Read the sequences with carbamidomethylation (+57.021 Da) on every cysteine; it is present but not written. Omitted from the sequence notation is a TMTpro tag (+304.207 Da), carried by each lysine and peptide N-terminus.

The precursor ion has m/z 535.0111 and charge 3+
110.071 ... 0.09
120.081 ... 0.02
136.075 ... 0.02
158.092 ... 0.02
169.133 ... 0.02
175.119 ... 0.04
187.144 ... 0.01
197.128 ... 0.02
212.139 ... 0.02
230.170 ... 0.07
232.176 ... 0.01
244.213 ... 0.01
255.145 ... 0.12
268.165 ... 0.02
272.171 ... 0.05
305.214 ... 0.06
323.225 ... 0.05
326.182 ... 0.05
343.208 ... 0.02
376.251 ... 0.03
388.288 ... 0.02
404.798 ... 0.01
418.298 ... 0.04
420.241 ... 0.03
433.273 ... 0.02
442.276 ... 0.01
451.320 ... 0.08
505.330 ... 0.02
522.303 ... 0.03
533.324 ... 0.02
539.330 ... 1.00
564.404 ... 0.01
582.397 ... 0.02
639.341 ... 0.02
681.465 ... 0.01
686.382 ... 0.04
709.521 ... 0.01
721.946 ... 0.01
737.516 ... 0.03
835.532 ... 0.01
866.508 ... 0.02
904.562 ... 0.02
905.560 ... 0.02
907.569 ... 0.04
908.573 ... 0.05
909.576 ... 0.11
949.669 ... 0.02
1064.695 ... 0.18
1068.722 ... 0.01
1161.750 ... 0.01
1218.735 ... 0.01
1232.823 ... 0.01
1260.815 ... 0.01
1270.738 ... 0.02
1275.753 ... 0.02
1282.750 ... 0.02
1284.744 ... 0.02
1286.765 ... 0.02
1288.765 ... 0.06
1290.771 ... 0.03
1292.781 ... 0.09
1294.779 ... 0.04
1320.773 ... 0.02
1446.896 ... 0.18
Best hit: KVIDPVAPR
Estimated confidence: 99%
PTMs: only the fixed ones
Matched intensity: 54%
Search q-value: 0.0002
From protein: Bifunctional glutamate/proline--tRNA ligase (Eprs1, Q8CGC7)
Protein positions: 498-506
Species: Mus musculus
Precursor neutral mass: 1602.011 Da
Assignments:
y1: 175.119
y2: 272.171
y3: 343.208
y4: 442.276
y5: 539.330
y8: 866.508
b1: 737.516
b3: 949.669
b4: 1064.695
b5: 1161.750
b6: 1260.815
y1-NH3: 158.092
y2-NH3: 255.145
y3-NH3: 326.182
y5-NH3: 522.303
a1: 709.521
a6: 1232.823
int. PV-CO: 169.133
int. PV: 197.128
int. PVA: 268.165
cleaved tag: 305.214

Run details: The sample was prepared from Mus musculus. Sample details: material: chondrocytes; extract: total protein (unenriched); fraction: 01. The enzyme used for digestion was trypsin. What were the spectra measured on? Orbitrap Fusion Lumos.